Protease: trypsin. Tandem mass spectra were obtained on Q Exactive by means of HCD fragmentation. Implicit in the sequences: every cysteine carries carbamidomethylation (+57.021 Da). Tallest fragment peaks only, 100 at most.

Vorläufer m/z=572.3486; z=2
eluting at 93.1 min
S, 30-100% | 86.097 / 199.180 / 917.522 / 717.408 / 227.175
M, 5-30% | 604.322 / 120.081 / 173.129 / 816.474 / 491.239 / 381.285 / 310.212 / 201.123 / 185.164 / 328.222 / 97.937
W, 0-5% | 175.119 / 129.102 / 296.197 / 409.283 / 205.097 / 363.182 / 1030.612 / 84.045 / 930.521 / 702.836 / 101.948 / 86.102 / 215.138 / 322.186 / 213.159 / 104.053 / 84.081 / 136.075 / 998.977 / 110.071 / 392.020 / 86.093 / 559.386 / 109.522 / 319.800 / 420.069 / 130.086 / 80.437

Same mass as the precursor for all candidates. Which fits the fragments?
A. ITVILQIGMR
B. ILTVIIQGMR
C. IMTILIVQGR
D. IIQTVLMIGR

The peptide is ILTVIIQGMR (B). Per candidate, the matched b and y ions number 6 for A, 10 for B, 2 for C and 4 for D.

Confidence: 0.99
Annotation: 86.097 = immonium L/I; 199.180 = a2; 917.522 = y8; 717.408 = y6; 227.175 = b2; 604.322 = y5; 173.129 = internal-TV-CO; 816.474 = y7; 491.239 = y4; 310.212 = b3-H2O; 201.123 = internal-TV; 185.164 = internal-VI-CO; 328.222 = b3; 175.119 = y1; 409.283 = b4-H2O; 363.182 = y3; 1030.612 = y9; 84.045 = immonium Q-NH3; 215.138 = internal-LT; 213.159 = internal-VI; 104.053 = immonium M